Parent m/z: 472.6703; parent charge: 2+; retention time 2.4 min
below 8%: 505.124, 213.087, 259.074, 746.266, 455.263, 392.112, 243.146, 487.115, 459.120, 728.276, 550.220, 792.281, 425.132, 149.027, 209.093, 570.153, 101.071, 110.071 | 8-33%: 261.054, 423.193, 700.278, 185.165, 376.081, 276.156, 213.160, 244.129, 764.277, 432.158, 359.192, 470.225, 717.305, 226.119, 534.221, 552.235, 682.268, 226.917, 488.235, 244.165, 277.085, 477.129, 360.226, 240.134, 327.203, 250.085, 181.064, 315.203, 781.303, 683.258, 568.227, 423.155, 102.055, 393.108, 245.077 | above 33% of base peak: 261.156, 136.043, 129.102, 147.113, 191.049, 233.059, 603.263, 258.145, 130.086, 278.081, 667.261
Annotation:
102.055 immonium E
129.102 y1-H2O
130.086 y1-NH3
136.043 a1
147.113 y1
250.085 a2
258.145 y2-H2O
261.054 b2-NH3
276.156 y2
278.081 b2
359.192 y3-CH4SO
376.081 b3-NH3
392.112 DEM[Oxidation] internal
393.108 b3
423.193 y3
488.235 y4-CH4SO
505.124 b4-NH3
534.221 y4-H2O
552.235 y4
603.263 y5-CH4SO
667.261 y5
717.305 y6-CH4SO
764.277 y6-NH3
781.303 y6
Peptide call: M[Dioxidation]NDEM[Oxidation]EK
P(correct): 90%
Other possibilities: none
Modifications: dioxidation on M1 and oxidation on M5; Elemental formula: C34H57N9O18S2; Calculated mass: 943.3263 Da; Mass error: -0.3 ppm; Intensity explained: 53%; Order taken from the database: none

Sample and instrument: Origin (species): Doryteuthis pealeii. The digestion used trypsin. Acquired on Orbitrap Exploris 480 with HCD.